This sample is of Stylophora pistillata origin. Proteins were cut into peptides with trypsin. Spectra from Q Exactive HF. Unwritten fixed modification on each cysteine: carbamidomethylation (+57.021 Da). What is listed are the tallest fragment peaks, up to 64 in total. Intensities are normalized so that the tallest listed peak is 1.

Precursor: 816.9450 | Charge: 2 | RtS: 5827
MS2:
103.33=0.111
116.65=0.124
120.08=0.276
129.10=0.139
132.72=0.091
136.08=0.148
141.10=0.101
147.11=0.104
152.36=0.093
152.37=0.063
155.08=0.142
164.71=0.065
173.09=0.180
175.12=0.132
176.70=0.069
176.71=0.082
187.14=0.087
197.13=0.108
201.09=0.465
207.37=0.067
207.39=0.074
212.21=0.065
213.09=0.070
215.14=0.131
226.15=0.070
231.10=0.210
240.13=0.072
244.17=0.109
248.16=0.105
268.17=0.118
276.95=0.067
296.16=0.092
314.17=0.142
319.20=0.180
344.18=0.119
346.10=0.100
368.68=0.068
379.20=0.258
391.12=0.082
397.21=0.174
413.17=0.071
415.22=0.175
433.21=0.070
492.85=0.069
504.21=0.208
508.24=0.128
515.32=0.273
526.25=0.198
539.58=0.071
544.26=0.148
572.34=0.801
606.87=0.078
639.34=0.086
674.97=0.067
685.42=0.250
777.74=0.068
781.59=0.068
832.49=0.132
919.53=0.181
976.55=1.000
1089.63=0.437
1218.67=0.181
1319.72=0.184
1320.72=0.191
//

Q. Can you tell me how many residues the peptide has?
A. Number of residues: 16.

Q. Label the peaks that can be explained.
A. y1 = 147.11, y2 = 248.16, y3 = 319.20, y5 = 515.32, y6 = 572.34, y7 = 685.42, y8 = 832.49, y9 = 919.53, y10 = 976.55, y11 = 1089.63, y12 = 1218.67, y13 = 1319.72, b2 = 201.09, b3 = 314.17, b4 = 415.22, b5 = 544.26, y1-H2O = 129.10, b3-H2O = 296.16, b4-H2O = 397.21, b5-H2O = 526.25, b6-H2O = 639.34, a2 = 173.09, GP internal = 155.08, LT-CO internal = 187.14, PV internal = 197.13, TE-H2O internal = 213.09, LT internal = 215.14, TE internal = 231.10, IGP internal = 268.17, LTE internal = 344.18, immonium F = 120.08, y13 13C = 1320.72

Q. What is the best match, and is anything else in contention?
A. EALTELGSFIGPVATK (99%)

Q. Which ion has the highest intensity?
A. Assignment for m/z 976.55: y10, i.e. the last 10 residues (GSFIGPVATK), charge 1+.

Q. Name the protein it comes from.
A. DNA double-strand break repair Rad50 ATPase (rad50, A0A2B4RUN1), residues 1188 to 1203.

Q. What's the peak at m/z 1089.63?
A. The identity of the m/z 1089.63 peak is y11: the last 11 residues (LGSFIGPVATK), charge 1+.